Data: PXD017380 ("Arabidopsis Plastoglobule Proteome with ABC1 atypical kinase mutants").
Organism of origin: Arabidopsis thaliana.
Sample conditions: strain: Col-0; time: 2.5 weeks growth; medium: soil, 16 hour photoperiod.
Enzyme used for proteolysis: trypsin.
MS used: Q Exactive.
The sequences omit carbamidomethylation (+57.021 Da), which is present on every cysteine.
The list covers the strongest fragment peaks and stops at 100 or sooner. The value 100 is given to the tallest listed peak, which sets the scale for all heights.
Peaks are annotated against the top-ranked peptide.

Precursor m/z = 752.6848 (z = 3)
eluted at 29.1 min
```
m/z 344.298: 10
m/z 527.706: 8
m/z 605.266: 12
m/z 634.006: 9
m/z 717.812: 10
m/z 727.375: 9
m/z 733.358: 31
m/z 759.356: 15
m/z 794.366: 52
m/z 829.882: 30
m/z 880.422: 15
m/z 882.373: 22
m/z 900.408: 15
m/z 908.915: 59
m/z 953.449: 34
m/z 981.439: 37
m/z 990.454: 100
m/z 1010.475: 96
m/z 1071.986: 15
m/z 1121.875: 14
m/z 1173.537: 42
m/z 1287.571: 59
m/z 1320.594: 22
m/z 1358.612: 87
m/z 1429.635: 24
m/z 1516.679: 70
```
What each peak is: 733.358: y7, 794.366: y16 2+, 829.882: y17 2+, 880.422: b9-H2O, 900.408: y19-NH3 2+, 908.915: y19 2+, 953.449: y9, 981.439: y20-H2O 2+, 990.454: y20 2+, 1010.475: y10, 1071.986: y21 2+, 1173.537: y11, 1287.571: y12, 1358.612: y13, 1429.635: y14, 1516.679: y15
Plausible peptides:
* IYYGTAASAANYGGYGGNSDRK (99%)
Modified residues: none
Calculated mass: 2255.0243 Da
Cleavages seen: 13 of 21
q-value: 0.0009
Observed mass: 2255.033 Da